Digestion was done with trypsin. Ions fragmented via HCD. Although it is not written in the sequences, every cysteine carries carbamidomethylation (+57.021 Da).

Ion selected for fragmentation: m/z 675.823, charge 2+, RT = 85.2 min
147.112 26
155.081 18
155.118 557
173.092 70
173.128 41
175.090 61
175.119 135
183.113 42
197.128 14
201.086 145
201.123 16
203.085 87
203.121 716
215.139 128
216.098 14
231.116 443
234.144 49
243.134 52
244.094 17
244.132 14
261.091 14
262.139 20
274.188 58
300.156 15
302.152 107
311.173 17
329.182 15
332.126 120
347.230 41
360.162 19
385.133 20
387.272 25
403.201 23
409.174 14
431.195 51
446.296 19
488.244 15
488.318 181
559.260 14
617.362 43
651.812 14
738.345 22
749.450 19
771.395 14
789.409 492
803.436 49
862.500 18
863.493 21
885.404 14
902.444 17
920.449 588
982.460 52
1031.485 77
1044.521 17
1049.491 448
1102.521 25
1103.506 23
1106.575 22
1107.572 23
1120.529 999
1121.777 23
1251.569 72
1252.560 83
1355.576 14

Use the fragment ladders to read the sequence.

The precursor sits at m/z 675.823 with charge 2+, so the neutral mass is 1349.631 Da.

y series, read from the C-terminus, beginning at water plus a proton (19.018):
y1 175.119: +156.101 = R
y2 274.188: +99.069 = V
y3 387.272: +113.084 = L/I
y4 488.318: +101.046 = T
y5 617.362: +129.044 = E
y7 789.409: +172.047 = a gap that could be D + G
y8 920.449: +131.040 = M
y9 1049.491: +129.042 = E
y10 1120.529: +71.038 = A
y11 1251.569: +131.040 = M
Going from the last y ion to the whole peptide (MH+): 99.07 = V

b series from the N-terminal end, starting value H+ (1.007):
b2 231.116: +230.109 = a gap that could be E + T, or M + V
b3 302.152: +71.036 = A
b4 431.195: +129.043 = E

Result: VMAEM(172.047 Da)ETLVR, incomplete where a mass is shown. L is written for L/I.

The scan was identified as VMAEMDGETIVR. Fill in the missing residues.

172.047: DG, 172.048 by calculation
Its calculated mass is 1349.632 Da, and the precursor gives 1349.631.

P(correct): 0.99
Peak assignments: 173.092: internal AE-CO, 175.090: internal MA-CO, 175.119: y1, 197.128: internal TI-H2O, 201.086: internal AE, 203.085: internal MA, 203.121: a2, 215.139: internal TI, 231.116: b2, 261.091: internal EM, 274.188: y2, 302.152: b3, 329.182: y6-NH3(2+), 332.126: internal MAE, 387.272: y3, 403.201: a4, 431.195: b4, 488.318: y4, 617.362: y5, 771.395: y7-H2O, 789.409: y7, 902.444: y8-H2O, 920.449: y8, 1031.485: y9-H2O, 1049.491: y9, 1102.521: y10-H2O, 1103.506: y10-NH3, 1120.529: y10, 1251.569: y11